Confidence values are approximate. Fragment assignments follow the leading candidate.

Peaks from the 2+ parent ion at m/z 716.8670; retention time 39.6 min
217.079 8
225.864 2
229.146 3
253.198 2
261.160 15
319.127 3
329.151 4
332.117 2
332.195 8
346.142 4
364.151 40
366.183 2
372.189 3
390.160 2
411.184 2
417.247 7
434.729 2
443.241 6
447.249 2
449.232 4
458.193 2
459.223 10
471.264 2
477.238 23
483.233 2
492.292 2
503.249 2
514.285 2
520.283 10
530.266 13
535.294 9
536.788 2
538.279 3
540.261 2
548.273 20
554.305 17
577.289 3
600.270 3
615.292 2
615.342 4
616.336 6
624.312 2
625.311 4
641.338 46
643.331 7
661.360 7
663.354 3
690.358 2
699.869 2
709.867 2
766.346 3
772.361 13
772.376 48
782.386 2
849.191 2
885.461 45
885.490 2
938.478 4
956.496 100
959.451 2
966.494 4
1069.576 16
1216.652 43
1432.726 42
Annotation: y3 at 417.247 | y4 at 554.305 | y5 at 641.338 | y6 at 772.376 | y7 at 885.461 | y7++ at 443.241 | y8 at 956.496 | y9 at 1069.576 | y9++ at 535.294 | y10 at 1216.652 | b2 at 217.079 | b3 at 364.151 | b4 at 477.238 | b5 at 548.273 | b6 at 661.360 | y5-NH3 at 624.312 | y7-NH3++ at 434.729 | y8-H2O at 938.478 | b3-H2O at 346.142 | b4-H2O at 459.223 | b5-H2O at 530.266 | precursor at 1432.726 | FL internal at 261.160 | FLA internal at 332.195
Sequence: SEFLALMSHELR (99%)
Mods: none; Monoisotopic mass: 1431.7180 Da; Matched intensity: 80%; Backbone bonds with an ion: 8 of 11; Source protein: histidine kinase (CCNA_00760, A0A0H3C5H6); Residues: 202-213; Taxon: Caulobacter vibrioides; Neutral mass: 1431.719 Da

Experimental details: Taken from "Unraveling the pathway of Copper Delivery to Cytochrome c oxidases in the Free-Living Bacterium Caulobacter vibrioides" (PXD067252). Sampled organism(s): Caulobacter vibrioides NA1000. Conditions of this sample: strain: NA1000; material: whole cells. Proteins were digested with trypsin. The peptides were measured on timsTOF Pro.